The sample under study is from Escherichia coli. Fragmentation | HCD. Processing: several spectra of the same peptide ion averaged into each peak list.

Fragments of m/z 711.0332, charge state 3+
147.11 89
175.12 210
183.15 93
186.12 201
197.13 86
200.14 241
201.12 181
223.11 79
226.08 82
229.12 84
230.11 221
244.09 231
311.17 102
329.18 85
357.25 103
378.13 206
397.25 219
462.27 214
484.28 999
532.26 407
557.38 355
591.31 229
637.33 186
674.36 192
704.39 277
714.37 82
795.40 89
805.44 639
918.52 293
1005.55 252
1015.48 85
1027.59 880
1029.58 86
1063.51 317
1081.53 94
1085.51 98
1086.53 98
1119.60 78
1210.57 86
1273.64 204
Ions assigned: 175.12 y(1), 462.27 y(4), 591.31 y(5), 704.39 y(6), 805.44 y(7), 918.52 y(8), 1005.55 y(9), 1119.60 y(10)
Putative peptide: APDRNRSGASNSLTLESSLR
Confidence: strong
Chemical formula: C85H147N31O33; Share of listed intensity explained: 25%; Protein match: 5'/3'-nucleotidase SurE (surE, P0A840); Organism: Escherichia coli